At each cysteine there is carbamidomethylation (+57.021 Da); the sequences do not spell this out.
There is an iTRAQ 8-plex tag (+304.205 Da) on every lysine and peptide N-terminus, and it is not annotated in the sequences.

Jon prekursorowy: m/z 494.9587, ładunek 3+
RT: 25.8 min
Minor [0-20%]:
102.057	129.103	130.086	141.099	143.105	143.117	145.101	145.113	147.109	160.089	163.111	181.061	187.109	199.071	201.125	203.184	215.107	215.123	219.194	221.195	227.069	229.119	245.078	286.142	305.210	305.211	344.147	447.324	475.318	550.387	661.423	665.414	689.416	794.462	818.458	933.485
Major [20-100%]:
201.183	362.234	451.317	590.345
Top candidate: GLDVEDVK [0.99]
Mods: only the fixed ones; Elemental formula: C51[13C]14H111N15[15N]2O21; Share of listed intensity explained: 70%; Backbone bonds with an ion: 7 of 7; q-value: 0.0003; Measured neutral mass: 1481.854 Da
Ions assigned: 451.317 y(1), 550.387 y(2), 665.414 y(3), 794.462 y(4), 362.234 b(1), 475.318 b(2), 590.345 b(3), 689.416 b(4), 818.458 b(5), 933.485 b(6), 447.324 a(2), 661.423 a(4), 201.125 int LD-CO, 229.119 int LD, 245.078 int ED, 344.147 int DVE, 102.057 imm E, 305.211 whole tag

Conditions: Sample: Mus musculus. Recorded for this sample: material: cultured fibroblast cells; time: 24 h treatment; medium: DMEM with 10% fetal bovine serum; mixed in run: normal NIH-3T3 and Ras-transformed NIH-3T3 cells treated with vehicle (DMSO), geldanamycin, PU-H71 or pochoxime A. Digestion was done with trypsin. Instrument used: TripleTOF 5600.